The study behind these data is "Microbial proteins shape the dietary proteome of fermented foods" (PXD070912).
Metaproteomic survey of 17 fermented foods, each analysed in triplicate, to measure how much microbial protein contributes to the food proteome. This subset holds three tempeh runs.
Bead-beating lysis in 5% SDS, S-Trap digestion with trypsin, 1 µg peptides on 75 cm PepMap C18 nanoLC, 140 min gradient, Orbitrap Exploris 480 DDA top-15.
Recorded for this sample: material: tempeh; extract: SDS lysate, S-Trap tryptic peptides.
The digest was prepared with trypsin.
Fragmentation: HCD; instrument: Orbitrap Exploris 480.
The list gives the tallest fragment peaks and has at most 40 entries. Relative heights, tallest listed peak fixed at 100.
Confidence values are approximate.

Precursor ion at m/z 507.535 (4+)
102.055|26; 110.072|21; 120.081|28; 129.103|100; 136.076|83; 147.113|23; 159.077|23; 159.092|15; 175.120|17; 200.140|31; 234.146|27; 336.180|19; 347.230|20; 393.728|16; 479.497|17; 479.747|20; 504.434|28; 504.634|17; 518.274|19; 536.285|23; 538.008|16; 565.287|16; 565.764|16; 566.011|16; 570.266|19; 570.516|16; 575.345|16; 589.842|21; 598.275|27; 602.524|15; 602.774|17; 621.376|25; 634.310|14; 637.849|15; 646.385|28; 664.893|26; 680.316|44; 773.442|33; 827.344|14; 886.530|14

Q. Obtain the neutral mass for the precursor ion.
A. Taking the proton mass 1.00728 off the m/z and then multiplying by 4 gives 2026.111 Da.

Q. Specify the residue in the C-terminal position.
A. Lysine, i.e. K.

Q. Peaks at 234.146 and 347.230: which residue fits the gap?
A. Spacing 113.084 -> leucine or isoleucine (L/I), residue mass 113.084.

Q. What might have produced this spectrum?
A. EVHGLYSGGIKLPTDIISK - 99%

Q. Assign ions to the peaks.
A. 102.055 is a1; 110.072 is imm(H); 129.103 is y1-H2O; 136.076 is imm(Y); 147.113 is y1; 234.146 is y2; 347.230 is y3; 518.274 is b5-H2O; 536.285 is b5; 575.345 is y5; 621.376 is y12 2+; 664.893 is y13 2+; 773.442 is y7; 886.530 is y8

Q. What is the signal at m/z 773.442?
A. m/z 773.442 is y7: the last 7 residues (PTDIISK), charge 1+.

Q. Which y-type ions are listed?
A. y1, y2, y3, y5, y7, y8, y12 and y13.